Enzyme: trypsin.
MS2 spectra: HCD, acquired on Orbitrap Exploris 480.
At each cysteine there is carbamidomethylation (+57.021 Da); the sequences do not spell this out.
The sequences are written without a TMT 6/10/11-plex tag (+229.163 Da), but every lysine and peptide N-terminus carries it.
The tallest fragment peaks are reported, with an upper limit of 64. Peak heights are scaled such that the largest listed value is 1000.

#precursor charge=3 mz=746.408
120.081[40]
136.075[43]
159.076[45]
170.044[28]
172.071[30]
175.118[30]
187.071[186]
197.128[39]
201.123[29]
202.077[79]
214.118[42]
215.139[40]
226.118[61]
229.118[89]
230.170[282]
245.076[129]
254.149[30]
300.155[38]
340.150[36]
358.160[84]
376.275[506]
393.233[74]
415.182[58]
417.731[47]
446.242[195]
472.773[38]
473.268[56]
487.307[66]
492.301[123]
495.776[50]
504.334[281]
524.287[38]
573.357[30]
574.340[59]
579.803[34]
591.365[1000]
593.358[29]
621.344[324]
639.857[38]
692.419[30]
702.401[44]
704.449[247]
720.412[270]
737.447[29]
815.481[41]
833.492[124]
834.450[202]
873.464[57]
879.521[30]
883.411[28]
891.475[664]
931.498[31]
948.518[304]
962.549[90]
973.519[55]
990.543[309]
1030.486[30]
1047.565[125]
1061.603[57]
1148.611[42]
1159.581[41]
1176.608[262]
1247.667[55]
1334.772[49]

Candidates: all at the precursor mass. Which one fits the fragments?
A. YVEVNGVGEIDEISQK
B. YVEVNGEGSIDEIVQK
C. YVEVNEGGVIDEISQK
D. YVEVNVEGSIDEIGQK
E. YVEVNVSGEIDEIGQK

Choice A (YVEVNGVGEIDEISQK).

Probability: 0.99
Peak annotations: y3 at 591.365; b6 at 891.475; y1 at 376.275; b3 at 621.344; b7 at 990.543; y6 at 948.518; tag ion at 230.170; y2 at 504.334; b4 at 720.412; b9 at 1176.608; y4 at 704.449; b5 at 834.450; int GE at 187.071; int DE at 245.076; b8 at 1047.565; y5 at 833.492; b2 at 492.301; a7 at 962.549; int VE at 229.118; int EID at 358.160; b1 at 393.233; y2-NH3 at 487.307; y3-NH3 at 574.340; int GEID at 415.182; y14++ at 873.464; y7 at 1061.603; b7-NH3 at 973.519; y9 at 1247.667; int GE-CO at 159.076; b4-H2O at 702.401; imm. Y at 136.075; int VN at 214.118; a9 at 1148.611; b9-NH3 at 1159.581; y5-H2O at 815.481; int GEI at 300.155; int EID-H2O at 340.150; y6-NH3 at 931.498; int NG at 172.071; a4 at 692.419; y3-H2O at 573.357; int IS at 201.123